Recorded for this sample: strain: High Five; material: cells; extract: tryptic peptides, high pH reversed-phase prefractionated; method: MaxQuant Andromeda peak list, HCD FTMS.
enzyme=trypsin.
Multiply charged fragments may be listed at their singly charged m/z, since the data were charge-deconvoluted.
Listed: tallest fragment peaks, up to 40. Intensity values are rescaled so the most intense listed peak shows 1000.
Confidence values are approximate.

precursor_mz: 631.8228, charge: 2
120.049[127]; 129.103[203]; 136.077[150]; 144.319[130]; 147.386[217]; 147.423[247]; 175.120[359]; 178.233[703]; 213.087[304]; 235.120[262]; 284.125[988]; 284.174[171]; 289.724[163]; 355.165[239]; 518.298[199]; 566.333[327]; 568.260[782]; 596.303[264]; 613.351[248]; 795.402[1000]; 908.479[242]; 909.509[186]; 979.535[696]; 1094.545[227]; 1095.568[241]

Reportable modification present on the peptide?
No reportable modification.

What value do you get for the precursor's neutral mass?
1261.631 Da, found by subtracting 1.00728 from the m/z and multiplying the difference by 2.

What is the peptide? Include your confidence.
APDALYNGGLGSK (very strong, 99%)

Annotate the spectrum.
795.402 y8 | 284.125 b3 | 979.535 y10 | 213.087 internal-PD | 596.303 y12^2+ | 908.479 y9 | 355.165 b4 | 1094.545 y11 | 129.103 y1-H2O | 518.298 y6 | 136.077 Y immonium

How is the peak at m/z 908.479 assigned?
What appears at m/z 908.479 is y9, namely the last 9 residues (LYNGGLGSK), charge 1+.

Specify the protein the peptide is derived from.
SUN domain-containing ossification factor (LOC113501335, A0A7E5WC88, Trichoplusia ni), residues 1108 to 1120.

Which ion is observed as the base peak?
The peak at m/z 795.402 belongs to y8, i.e. the last 8 residues (YNGGLGSK), charge 1+.